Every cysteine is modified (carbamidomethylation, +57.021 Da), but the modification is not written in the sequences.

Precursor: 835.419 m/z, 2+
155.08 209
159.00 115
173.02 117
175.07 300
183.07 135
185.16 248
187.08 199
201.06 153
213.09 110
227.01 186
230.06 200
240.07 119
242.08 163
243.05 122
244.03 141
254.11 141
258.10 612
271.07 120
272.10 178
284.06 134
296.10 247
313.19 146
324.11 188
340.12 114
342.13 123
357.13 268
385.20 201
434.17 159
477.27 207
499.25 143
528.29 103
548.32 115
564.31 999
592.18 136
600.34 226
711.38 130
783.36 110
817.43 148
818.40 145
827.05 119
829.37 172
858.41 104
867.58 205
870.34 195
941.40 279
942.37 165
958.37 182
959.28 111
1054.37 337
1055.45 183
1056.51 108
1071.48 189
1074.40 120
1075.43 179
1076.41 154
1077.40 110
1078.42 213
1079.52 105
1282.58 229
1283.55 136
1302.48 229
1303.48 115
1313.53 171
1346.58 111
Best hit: AWVNQLETQTGEASK[+8.0142] (99%)
Theoretical neutral mass: 1668.8199 Da
Cleavages seen: 10 of 14
Neutral mass: 1668.823 Da
Peak identities: y1 155.08, imm W 159.00, a2 230.06, b2-H2O 240.07, y2 242.08, b2 258.10, y3-NH3 296.10, y3 313.19, b3 357.13, y5 499.25, y6 600.34, y8 829.37, y9-NH3 941.40, y9 958.37, y9 13C 959.28, y10-NH3 1054.37, y10-NH3 13C 1055.45, y10 1071.48, y12 1313.53

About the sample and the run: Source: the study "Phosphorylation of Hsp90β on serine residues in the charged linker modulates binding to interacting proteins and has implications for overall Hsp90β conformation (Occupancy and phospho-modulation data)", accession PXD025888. Source species: Homo sapiens. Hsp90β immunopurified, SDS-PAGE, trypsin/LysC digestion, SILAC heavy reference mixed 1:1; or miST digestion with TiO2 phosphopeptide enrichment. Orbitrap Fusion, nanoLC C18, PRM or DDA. Spectra from Orbitrap Fusion. Fragments were measured at unit resolution, so match them within 0.5 m/z.